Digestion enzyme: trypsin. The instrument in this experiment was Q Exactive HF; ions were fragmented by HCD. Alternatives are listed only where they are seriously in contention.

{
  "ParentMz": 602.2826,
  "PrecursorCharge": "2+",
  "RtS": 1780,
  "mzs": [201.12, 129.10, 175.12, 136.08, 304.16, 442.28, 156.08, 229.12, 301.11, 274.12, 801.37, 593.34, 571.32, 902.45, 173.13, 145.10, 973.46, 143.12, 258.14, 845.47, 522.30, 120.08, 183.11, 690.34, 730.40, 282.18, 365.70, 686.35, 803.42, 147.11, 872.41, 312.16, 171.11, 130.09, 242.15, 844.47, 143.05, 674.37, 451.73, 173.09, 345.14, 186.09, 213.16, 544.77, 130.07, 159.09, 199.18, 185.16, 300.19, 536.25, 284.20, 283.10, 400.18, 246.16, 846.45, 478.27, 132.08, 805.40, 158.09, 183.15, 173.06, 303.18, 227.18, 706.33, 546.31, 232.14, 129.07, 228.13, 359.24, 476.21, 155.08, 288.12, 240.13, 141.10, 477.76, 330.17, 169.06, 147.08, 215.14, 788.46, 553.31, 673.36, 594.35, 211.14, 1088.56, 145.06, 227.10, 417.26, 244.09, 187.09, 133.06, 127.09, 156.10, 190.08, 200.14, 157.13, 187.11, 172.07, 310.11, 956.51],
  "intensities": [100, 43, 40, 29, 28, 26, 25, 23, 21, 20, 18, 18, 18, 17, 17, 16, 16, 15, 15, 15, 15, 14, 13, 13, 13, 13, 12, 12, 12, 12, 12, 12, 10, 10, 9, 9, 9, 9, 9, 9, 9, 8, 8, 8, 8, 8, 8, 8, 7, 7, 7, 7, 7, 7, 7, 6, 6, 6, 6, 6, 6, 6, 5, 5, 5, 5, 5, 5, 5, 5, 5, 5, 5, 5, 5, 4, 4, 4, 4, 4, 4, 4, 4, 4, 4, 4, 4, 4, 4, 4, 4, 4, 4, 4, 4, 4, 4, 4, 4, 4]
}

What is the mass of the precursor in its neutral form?
The calculation (m/z − 1.00728) × 2 returns 1202.551 Da.

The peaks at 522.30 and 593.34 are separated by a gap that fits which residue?
For a gap of 71.04, the match is alanine (A), with residue mass 71.04.

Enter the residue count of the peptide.
10 residues long.

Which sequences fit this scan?
DWGDHAYIAR - near certain

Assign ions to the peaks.
175.12,y1+
246.16,y2+
359.24,y3+
522.30,y4+
593.34,y5+
730.40,y6+
365.70,y6++
902.45,y8+
451.73,y8++
544.77,y9++
158.09,y1-NH3+
536.25,y9-NH3++
274.12,a2+
136.08,Y immonium
159.09,W immonium